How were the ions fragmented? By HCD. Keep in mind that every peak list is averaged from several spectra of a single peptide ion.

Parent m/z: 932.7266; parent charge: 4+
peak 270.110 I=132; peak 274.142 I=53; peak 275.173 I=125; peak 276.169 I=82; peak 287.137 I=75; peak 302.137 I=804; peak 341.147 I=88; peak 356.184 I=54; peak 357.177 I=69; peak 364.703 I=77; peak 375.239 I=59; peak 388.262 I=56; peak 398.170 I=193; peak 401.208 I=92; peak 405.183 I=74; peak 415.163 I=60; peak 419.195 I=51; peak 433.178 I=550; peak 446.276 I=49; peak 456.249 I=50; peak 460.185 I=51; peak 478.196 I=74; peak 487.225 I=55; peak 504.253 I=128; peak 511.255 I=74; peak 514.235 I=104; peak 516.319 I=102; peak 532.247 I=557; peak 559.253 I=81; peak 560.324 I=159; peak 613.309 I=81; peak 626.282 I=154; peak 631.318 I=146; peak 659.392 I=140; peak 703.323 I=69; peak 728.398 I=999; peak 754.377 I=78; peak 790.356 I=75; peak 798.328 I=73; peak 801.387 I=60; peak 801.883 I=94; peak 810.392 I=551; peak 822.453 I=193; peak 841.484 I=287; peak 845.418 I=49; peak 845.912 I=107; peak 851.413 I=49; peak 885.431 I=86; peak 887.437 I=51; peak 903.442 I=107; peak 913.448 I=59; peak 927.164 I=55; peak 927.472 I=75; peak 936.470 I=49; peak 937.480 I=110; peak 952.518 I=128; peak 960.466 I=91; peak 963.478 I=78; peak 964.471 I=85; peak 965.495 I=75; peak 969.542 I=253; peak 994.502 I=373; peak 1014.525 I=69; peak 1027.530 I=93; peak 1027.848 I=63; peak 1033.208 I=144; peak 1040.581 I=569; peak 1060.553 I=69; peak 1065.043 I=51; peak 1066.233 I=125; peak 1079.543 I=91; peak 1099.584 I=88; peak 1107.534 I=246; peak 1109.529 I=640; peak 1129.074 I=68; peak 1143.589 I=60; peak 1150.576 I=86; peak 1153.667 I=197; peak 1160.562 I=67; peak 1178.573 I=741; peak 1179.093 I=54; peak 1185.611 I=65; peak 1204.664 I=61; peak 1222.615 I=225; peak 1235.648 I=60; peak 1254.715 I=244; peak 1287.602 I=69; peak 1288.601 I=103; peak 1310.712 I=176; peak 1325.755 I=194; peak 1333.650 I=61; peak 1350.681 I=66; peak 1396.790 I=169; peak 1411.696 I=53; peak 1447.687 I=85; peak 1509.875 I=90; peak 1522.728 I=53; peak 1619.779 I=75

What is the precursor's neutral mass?
Evaluating 4 × (m/z − 1.00728) gives 3726.877 Da.

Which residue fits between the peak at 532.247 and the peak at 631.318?
For a gap of 99.071, the match is valine (V), with residue mass 99.068.

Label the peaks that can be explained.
{"275.173": "y_3 +GAK", "388.262": "y_4 +I", "516.319": "y_5 +Q", "728.398": "y_7 +PD", "364.703": "y_7^2", "841.484": "y_8 +L", "969.542": "y_9 +Q", "1040.581": "y_10 +A", "1153.667": "y_11 +I", "1254.715": "y_12 +T", "1325.755": "y_13 +A", "1396.790": "y_14 +A", "1509.875": "y_15 +L", "1204.664": "y_24^2", "1310.712": "y_26^2 +PD", "1066.233": "y_32^3", "302.137": "b_3 +SDV", "433.178": "b_4 +M", "532.247": "b_5 +V", "631.318": "b_6 +V", "952.518": "y_9-NH3", "415.163": "b_4-H2O", "514.235": "b_5-H2O", "613.309": "b_6-H2O", "274.142": "a_3", "405.183": "a_4", "504.253": "a_5", "270.110": "int PDG", "341.147": "int PDQ", "357.177": "int DQI", "419.195": "int VGFD", "511.255": "int PDQIG"}

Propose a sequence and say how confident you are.
SDVMVVGFDGTPDGEKAVNDGKLAATIAQLPDQIGAK (very strong)

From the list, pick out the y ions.
y3, y4, y5, y7, y8, y9, y10, y11, y12, y13, y14, y15, y24, y26 and y32.

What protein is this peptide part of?
Ribose import binding protein RbsB (rbsB, P02925), residues 232 to 268.